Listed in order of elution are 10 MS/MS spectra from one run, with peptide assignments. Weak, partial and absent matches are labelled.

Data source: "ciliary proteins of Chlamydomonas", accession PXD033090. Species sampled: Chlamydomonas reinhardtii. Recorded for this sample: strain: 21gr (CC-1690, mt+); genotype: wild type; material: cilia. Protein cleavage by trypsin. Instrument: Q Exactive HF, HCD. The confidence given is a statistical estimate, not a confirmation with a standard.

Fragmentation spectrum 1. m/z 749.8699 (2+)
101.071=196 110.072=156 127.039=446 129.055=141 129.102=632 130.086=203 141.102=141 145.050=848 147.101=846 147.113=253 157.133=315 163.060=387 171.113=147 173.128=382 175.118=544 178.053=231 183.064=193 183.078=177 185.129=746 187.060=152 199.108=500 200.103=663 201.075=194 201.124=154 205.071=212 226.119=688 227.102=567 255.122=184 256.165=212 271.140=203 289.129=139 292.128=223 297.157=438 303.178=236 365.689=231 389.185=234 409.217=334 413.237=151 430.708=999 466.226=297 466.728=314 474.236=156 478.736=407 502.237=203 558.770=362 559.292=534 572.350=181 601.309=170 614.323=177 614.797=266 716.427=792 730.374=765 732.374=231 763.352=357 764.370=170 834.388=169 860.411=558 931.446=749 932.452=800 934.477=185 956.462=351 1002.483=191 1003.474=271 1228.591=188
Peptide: AQAPQAPAAGGGTTGDK selected as M+1
Conf.: 0.85
Alternatives: none
Assignments: 932.452 -> y11 isotope; 931.446 -> y11; 200.103 -> b2; 129.102 -> y1-H2O; 763.352 -> y9; 466.728 -> y11^2 isotope; 466.226 -> y11^2; 147.113 -> y1; 271.140 -> b3; 130.086 -> y1-NH3; 101.071 -> immonium Q; 1002.483 -> y12; 183.078 -> b2-NH3; 834.388 -> y10

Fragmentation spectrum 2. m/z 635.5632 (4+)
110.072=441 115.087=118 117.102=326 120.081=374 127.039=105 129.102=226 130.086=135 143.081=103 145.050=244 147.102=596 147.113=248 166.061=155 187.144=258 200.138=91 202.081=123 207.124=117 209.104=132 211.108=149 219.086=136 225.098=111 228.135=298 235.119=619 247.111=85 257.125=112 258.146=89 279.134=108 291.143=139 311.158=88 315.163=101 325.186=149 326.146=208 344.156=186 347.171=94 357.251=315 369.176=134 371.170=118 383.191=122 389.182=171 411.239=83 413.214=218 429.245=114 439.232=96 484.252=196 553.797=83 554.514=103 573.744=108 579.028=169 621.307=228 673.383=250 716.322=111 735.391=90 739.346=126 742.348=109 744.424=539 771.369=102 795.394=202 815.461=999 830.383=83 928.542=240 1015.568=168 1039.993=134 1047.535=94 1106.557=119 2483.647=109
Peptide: VQPHATMGRPDGAN(deam)GPAFLHAHEK
Conf.: 0.80
Alternatives: none
Assignments: 110.072 -> immonium H; 120.081 -> immonium F; 228.135 -> b2; 147.113 -> y1; 621.307 -> y5; 129.102 -> y1-H2O; 413.214 -> y3; 484.252 -> y4; 211.108 -> b2-NH3; 325.186 -> b3; 130.086 -> y1-NH3; 383.191 -> b7^2; 1106.557 -> y10; 429.245 -> int. PAFL; 554.514 -> y21^4; 771.369 -> y22^3; 200.138 -> a2; 258.146 -> y2-H2O; 311.158 -> y5^2; 553.797 -> y10^2

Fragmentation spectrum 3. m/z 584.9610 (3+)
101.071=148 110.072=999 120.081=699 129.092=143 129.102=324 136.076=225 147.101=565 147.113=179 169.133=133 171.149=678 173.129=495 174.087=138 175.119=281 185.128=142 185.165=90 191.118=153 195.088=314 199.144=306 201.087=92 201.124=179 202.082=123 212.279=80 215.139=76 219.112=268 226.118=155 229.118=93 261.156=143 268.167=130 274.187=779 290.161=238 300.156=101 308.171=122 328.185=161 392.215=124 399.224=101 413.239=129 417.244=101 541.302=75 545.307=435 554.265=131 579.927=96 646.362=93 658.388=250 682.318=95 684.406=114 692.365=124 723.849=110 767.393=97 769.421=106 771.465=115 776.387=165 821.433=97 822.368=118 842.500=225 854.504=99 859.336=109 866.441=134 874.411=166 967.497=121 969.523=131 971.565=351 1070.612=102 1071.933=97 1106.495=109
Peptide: HGLPVAAHFC(cam)SVSDVR selected as M+1
Conf.: 0.70
Alternatives: none
Assignments: 110.072 -> immonium H; 274.187 -> y2; 120.081 -> immonium F; 195.088 -> b2; 175.119 -> y1; 290.161 -> b3-H2O; 268.167 -> int. GLP; 392.215 -> b8^2; 308.171 -> b3; 822.368 -> y7; 1106.495 -> y9; 646.362 -> b7

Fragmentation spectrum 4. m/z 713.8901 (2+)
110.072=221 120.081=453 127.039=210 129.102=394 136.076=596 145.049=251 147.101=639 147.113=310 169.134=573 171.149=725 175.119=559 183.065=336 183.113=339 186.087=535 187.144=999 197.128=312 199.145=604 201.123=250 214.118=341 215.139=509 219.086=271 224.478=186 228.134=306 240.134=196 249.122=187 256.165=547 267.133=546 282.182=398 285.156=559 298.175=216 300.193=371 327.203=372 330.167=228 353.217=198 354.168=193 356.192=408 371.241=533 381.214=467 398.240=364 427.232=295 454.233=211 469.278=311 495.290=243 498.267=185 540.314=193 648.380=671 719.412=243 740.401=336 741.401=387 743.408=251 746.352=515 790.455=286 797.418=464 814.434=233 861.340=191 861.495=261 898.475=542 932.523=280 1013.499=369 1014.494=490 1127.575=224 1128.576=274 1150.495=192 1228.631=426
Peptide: VVTLDTGPGPNSLR selected as M+1
Conf.: 0.99
Alternatives: none
Assignments: 171.149 -> a2; 199.145 -> b2; 175.119 -> y1; 898.475 -> y9; 1014.494 -> y10 isotope; 797.418 -> y8; 282.182 -> b3-H2O; 741.401 -> y7 isotope; 300.193 -> b3; 1013.499 -> y10; 740.401 -> y7

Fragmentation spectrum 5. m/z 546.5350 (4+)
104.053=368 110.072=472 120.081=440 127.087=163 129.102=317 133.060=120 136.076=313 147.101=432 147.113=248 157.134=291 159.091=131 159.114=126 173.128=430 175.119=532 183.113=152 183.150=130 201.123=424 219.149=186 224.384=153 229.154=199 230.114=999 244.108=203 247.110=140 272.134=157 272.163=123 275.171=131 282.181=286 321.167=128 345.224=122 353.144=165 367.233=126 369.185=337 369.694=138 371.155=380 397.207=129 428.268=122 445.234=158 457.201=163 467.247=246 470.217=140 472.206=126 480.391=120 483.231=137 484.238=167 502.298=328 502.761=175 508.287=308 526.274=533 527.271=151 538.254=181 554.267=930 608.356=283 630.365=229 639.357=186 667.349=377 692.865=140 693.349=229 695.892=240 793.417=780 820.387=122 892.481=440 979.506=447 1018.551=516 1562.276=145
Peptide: DRPNALMAGTHPGVLETFQK selected as M+1
Conf.: 0.90
Alternatives: none
Assignments: 230.114 -> int. AGT; 554.267 -> b5; 526.274 -> a5; 1018.551 -> y9; 110.072 -> immonium H; 120.081 -> immonium F; 667.349 -> b6; 104.053 -> immonium M; 369.185 -> b3; 129.102 -> y1-H2O; 147.113 -> y1; 639.357 -> a6; 272.134 -> b2; 692.865 -> y13^2; 483.231 -> b4; 275.171 -> y2; 367.233 -> int. PGVL

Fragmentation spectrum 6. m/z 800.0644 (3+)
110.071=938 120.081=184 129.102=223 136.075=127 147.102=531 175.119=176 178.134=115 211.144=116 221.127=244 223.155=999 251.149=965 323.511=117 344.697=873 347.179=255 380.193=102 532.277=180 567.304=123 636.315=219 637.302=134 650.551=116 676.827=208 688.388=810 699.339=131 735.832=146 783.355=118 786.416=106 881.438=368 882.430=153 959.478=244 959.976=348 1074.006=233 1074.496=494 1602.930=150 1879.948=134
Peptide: HLNN(deam)GVPGPGAYGVPYDPYRPR selected as M+1
Conf.: 0.80
Alternatives: HLN(deam)NGVPGPGAYGVPYDPYRPR selected as M+1 (confidence 0.05)
Assignments for the first candidate: 223.155 -> a2; 251.149 -> b2; 110.071 -> immonium H; 344.697 -> y5^2; 688.388 -> y5; 881.438 -> y16^2; 959.976 -> y18^2 isotope; 347.179 -> b3-H2O; 959.478 -> y18^2; 1074.006 -> y20^2; 636.315 -> b6; 532.277 -> y8^2; 175.119 -> y1; 136.075 -> immonium Y; 380.193 -> int. PGPGA

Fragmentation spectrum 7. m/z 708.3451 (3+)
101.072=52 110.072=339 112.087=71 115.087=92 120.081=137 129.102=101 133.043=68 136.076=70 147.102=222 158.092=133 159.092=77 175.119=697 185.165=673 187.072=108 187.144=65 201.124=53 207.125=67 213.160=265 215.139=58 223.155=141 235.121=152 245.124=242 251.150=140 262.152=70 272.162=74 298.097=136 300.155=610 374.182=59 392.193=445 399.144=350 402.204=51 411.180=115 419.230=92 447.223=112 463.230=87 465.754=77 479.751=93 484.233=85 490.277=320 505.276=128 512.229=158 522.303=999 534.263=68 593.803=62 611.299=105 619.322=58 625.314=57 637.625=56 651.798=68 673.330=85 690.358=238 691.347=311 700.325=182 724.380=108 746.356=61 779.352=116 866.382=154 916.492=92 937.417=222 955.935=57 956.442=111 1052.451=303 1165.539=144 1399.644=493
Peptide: VLTC(cam)HIPHLDASC(cam)EPFAR
Conf.: 0.99
Alternatives: none
Assignments: 175.119 -> y1; 185.165 -> a2; 300.155 -> int. LDA; 1399.644 -> y12; 399.144 -> int. TC(cam)H; 110.072 -> immonium H; 490.277 -> y4; 1052.451 -> y9; 213.160 -> b2; 937.417 -> y8; 700.325 -> y12^2; 512.229 -> int. LTC(cam)H; 866.382 -> y7; 1165.539 -> y10; 223.155 -> int. HI-CO; 251.150 -> int. HI; 120.081 -> immonium F; 298.097 -> int. C(cam)H; 158.092 -> y1-NH3; 779.352 -> y6; 411.180 -> int. C(cam)HI; 956.442 -> y16^2 isotope; 187.072 -> int. DA; 724.380 -> b6; 611.299 -> b5; 479.751 -> b8^2; 463.230 -> int. PHLD; 112.087 -> immonium R-NH3; 651.798 -> y11^2; 133.043 -> immonium C(cam); 187.144 -> int. LT-CO; 593.803 -> b10^2; 619.322 -> y5; 215.139 -> int. LT; 955.935 -> y16^2; 637.625 -> y16^3

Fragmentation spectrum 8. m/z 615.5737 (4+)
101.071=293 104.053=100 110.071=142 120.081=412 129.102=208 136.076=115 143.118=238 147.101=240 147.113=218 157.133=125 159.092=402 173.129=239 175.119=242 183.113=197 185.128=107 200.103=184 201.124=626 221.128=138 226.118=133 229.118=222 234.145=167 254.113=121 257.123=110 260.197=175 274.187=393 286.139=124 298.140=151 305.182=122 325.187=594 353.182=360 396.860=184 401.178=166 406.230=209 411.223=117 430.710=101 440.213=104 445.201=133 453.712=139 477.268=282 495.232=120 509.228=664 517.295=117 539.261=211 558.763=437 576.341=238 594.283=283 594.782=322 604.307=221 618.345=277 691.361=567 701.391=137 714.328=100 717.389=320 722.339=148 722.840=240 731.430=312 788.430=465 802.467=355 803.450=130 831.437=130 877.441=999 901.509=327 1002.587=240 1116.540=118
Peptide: HEGAHASQAQVAQQLLALNSEVR selected as M+2
Conf.: 0.99
Alternatives: none
Assignments: 509.228 -> b10^2; 788.430 -> y7; 558.763 -> b11^2; 274.187 -> y2; 901.509 -> y8; 594.782 -> b12^2 isotope; 717.389 -> y6; 101.071 -> immonium Q; 594.283 -> b12^2; 175.119 -> y1; 722.840 -> b14^2 isotope; 604.307 -> y5; 722.339 -> b14^2; 110.071 -> immonium H; 445.201 -> b9^2

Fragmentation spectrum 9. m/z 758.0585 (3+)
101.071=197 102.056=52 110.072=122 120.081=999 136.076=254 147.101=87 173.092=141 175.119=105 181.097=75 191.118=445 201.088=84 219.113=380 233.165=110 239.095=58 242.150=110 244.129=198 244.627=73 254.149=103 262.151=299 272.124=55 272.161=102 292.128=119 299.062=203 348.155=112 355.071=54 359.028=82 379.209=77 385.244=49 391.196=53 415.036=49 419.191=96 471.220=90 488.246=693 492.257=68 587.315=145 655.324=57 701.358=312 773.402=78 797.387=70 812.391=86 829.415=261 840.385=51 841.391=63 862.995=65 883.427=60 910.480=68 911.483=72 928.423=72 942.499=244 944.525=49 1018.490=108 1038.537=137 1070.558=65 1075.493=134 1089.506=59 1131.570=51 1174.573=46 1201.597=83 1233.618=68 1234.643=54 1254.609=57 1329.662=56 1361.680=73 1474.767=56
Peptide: FAEAIQHLQYQLQNVPESR selected as M+1
Conf.: 0.99
Alternatives: none
Assignments: 120.081 -> immonium F; 488.246 -> y4; 191.118 -> a2; 219.113 -> b2; 701.358 -> y6; 262.151 -> y2; 829.415 -> y7; 136.076 -> immonium Y; 942.499 -> y8; 101.071 -> immonium Q; 587.315 -> y5; 173.092 -> int. AE-CO; 1038.537 -> b9; 110.072 -> immonium H; 292.128 -> int. QY; 348.155 -> b3; 242.150 -> int. IQ; 175.119 -> y1; 419.191 -> b4; 471.220 -> y4-NH3; 812.391 -> y7-NH3; 201.088 -> int. AE; 1201.597 -> b10; 379.209 -> int. IQH; 1361.680 -> y11; 244.627 -> y4^2; 911.483 -> b8 isotope; 797.387 -> b7; 910.480 -> b8; 1233.618 -> y10; 1070.558 -> y9; 1329.662 -> b11; 1474.767 -> y12; 272.124 -> int. AEA; 391.196 -> y3; 102.056 -> immonium E

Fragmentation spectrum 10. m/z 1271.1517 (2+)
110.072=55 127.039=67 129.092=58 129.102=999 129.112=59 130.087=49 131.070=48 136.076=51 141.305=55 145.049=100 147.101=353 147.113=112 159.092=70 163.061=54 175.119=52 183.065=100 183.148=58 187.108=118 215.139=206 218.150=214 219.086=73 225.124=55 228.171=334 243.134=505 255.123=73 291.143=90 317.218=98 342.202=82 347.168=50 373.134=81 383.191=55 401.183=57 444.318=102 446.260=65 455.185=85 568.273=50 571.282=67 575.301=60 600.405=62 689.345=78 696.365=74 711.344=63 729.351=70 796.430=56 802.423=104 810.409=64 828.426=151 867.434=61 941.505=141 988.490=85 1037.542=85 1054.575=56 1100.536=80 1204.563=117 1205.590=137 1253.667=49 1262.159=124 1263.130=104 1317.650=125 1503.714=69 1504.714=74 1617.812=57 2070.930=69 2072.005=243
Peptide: EIVKPDNQLWLSEADLNEEVAK selected as M+1
Conf.: 0.90
Alternatives: none
Assignments: 129.102 -> y1-H2O; 243.134 -> b2; 218.150 -> y2; 215.139 -> a2; 1317.650 -> y12; 1204.563 -> y11; 147.113 -> y1; 802.423 -> y7; 317.218 -> y3; 988.490 -> y9; 455.185 -> int. PDNQ; 342.202 -> b3; 373.134 -> int. NEE; 689.345 -> y6; 1504.714 -> y13 isotope; 159.092 -> immonium W; 1503.714 -> y13; 446.260 -> y4; 575.301 -> y5; 225.124 -> b2-H2O; 568.273 -> int. PDNQL; 130.087 -> y1-NH3